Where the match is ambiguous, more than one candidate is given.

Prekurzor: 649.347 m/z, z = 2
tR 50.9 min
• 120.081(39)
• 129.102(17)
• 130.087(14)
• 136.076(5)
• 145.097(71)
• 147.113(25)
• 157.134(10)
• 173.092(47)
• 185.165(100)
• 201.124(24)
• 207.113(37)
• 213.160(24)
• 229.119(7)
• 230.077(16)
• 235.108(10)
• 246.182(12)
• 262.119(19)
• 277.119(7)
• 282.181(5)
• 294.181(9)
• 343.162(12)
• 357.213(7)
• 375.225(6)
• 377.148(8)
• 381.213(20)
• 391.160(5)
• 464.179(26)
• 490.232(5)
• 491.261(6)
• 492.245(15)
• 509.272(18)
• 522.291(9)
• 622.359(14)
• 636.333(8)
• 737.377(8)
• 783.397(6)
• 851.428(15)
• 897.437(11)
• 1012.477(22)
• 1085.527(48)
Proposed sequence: LVSFNDIQSFK (confidence 0.99)
PTMs: none; Theoretical neutral mass: 1296.6714 Da; Explained intensity: 70%; Backbone bonds with an ion: 8 of 10; Neutral mass: 1296.679 Da; Residues the ladder does not order: L1-V2, S3-F4
Marked peaks: 185.165 = a2, 1085.527 = y9, 120.081 = imm(F), 207.113 = internal-SF-CO, 464.179 = internal-SFND, 147.113 = y1, 201.124 = internal-DI-CO, 213.160 = b2, 381.213 = y3, 262.119 = internal-FN, 509.272 = y4, 129.102 = y1-H2O, 230.077 = internal-ND, 851.428 = y7, 492.245 = y4-NH3, 130.087 = y1-NH3, 622.359 = y5, 343.162 = internal-NDI, 235.108 = internal-SF, 294.181 = y2, 377.148 = internal-FND, 737.377 = y6, 229.119 = internal-DI, 491.261 = y4-H2O, 490.232 = internal-FNDI, 282.181 = b3-H2O
Probably mixed in: TALDNFNFEVK (2+, m/z 649.33): 173.092 = b2, 246.182 = y2, 375.225 = y3, 522.291 = y4, 636.333 = y5, 1012.477 = y8

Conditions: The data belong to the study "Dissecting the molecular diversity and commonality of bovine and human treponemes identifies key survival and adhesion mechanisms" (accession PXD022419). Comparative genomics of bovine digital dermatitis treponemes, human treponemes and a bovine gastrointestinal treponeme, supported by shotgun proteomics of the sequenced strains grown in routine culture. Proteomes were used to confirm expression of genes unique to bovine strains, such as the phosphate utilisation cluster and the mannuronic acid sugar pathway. Conditions of this sample: organism: Treponema pedis; material: cell pellet. Peptides were generated by digestion with trypsin. Recorded on Q Exactive.